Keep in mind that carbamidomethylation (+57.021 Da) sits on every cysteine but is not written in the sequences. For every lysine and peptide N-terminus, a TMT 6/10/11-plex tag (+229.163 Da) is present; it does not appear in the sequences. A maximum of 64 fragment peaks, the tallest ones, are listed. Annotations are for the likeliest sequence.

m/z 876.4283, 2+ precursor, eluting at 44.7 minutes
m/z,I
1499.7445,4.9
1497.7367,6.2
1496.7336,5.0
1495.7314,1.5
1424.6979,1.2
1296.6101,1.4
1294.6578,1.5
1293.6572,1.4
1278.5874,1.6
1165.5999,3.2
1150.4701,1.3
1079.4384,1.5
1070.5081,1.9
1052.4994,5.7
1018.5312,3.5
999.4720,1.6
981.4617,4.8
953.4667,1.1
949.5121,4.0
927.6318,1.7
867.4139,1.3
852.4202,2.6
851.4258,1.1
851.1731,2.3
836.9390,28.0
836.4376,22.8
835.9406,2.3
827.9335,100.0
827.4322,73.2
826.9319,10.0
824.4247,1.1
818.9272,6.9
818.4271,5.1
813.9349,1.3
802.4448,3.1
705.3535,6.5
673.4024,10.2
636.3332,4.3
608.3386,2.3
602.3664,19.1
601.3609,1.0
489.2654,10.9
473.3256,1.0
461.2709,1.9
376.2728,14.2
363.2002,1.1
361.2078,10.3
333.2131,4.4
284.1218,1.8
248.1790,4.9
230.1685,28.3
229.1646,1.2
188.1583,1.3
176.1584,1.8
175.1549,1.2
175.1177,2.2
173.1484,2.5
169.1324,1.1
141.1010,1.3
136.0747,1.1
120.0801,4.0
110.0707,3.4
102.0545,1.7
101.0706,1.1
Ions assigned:
y1 +K 376.2728
y3 +PE 602.3664
y4 +A 673.4024
y5 +E 802.4448
y6 +F 949.5121
b1 +M 361.2078
b2 +Q 489.2654
b3 +F 636.3332
b6 +S(ph)FE 1079.4384
b7 +A 1150.4701
y7-H3PO4 1018.5312
y8-H3PO4 1165.5999
y9-H3PO4 1293.6572
b4-H3PO4 705.3535
b5-H3PO4 852.4202
b6-H3PO4 981.4617
b7-H3PO4 1052.4994
b9-H3PO4 1278.5874
a1 333.2131
a2 461.2709
a3 608.3386
p-H3PO4^2 827.4322
p-H2O^2 867.4139
imm Q 101.0706
imm E 102.0545
imm F 120.0801
cleaved tag 230.1685
p-H3PO4^2 iso1 827.9335
y9-H3PO4 iso1 1294.6578
Assignment: MQFS(ph)FEAPEK 0.99
Monoisotopic mass: 1750.8407 Da
Explained intensity: 71%
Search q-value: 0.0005
Protein match: IQ motif and Sec7 domain ArfGEF 1a isoform 1 (iqsec1a, A0AB13A8W6)
Species: Danio rerio
Stretches of unproven order: P8-E9

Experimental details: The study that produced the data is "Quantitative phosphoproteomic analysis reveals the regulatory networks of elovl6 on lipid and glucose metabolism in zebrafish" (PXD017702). Origin (species): Danio rerio. Sample conditions: material: liver; extract: IMAC phosphopeptide enrichment; tmt mix: wild type and elovl6 knockout livers. Peptides were generated by digestion with trypsin. Peptides were fragmented with HCD and the spectra were recorded on Q Exactive Plus.